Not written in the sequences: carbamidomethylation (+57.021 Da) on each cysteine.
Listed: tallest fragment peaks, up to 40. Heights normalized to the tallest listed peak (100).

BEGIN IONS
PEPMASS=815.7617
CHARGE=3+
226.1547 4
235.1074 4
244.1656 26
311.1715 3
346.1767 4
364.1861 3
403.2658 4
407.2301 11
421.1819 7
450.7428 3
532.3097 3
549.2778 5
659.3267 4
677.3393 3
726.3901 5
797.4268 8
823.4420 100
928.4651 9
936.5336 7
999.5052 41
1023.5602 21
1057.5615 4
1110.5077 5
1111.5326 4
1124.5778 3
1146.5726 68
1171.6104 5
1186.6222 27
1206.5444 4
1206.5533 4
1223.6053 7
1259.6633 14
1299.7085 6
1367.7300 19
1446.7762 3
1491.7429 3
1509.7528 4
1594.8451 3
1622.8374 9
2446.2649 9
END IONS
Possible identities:
* LADRLNNMAFIYSLPGHEKQK (prob. 99%)
Mods: none | Monoisotopic mass: 2444.2634 Da | Precursor error: -0.1 ppm | Intensity explained: 75% | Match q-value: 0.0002 | Observed mass: 2444.263 Da
Fragment annotation:
823.4420 → y7
1146.5726 → b10
999.5052 → b9
1186.6222 → y10
1023.5602 → y9
1259.6633 → b11
1622.8374 → b14
928.4651 → b8
797.4268 → b7
936.5336 → y8
421.1819 → int PGHE
1299.7085 → y11
549.2778 → int PGHEK
726.3901 → y6
1509.7528 → b13
403.2658 → y3
346.1767 → int IYS-H2O
1446.7762 → y12
677.3393 → int PGHEKQ
532.3097 → y4
1594.8451 → a14
364.1861 → int IYS
1491.7429 → b13-H2O

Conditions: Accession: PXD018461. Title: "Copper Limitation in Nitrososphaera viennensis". Species: Nitrososphaera viennensis EN76. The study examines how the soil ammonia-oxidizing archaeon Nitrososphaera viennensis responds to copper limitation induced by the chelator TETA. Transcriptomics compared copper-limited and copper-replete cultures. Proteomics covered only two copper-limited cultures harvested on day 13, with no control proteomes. Sample details: strain: EN76; material: cells; treatment: copper limitation (TETA chelator); time: 13 days; extract: TRIzol protein extract. The enzyme used for digestion was trypsin. Analysis was carried out on Q Exactive Plus. Fragment peaks have been charge-reduced to 1+ wherever their charge could be determined.